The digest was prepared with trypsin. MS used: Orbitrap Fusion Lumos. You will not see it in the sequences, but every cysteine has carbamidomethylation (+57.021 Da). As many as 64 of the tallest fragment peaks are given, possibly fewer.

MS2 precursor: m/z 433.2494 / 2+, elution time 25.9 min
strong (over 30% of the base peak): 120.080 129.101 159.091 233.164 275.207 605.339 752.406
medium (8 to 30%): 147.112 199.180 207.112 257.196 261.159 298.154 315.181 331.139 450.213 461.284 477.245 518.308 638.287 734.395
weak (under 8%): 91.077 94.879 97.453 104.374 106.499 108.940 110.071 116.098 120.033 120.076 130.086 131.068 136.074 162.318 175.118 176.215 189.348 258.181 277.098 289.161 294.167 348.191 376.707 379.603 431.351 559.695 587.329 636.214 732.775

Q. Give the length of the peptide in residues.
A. It contains 7 residues.

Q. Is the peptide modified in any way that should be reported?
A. No.

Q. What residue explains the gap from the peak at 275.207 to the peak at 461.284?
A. A difference of 186.077 is observed; it matches tryptophan (W), residue mass 186.079.

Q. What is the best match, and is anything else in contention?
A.
* LFSGWKK, near certain

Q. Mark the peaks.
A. 147.11 y1, 275.21 y2, 461.28 y3, 518.31 y4, 605.34 y5, 752.41 y6, 376.71 y6++, 261.16 b2, 348.19 b3, 129.10 y1-H2O, 130.09 y1-NH3, 257.20 y2-H2O, 258.18 y2-NH3, 587.33 y5-H2O, 294.17 y5-H2O++, 734.40 y6-H2O, 233.16 a2, 315.18 internal WK, 331.14 internal SGW, 120.08 imm(F), 159.09 imm(W)

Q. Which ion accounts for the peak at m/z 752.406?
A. The ion y6 gives the peak at m/z 752.406; it corresponds to the last 6 residues (FSGWKK), charge 1+.

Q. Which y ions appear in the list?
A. y1, y2, y3, y4, y5 and y6.

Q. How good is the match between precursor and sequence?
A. The theoretical value, m/z 433.2502, yields a relative error of -1.8 ppm.

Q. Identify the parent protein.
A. Peptidase subfamily M16B-like protein (Fjoh_1543, A5FJP3), residues 234 to 240.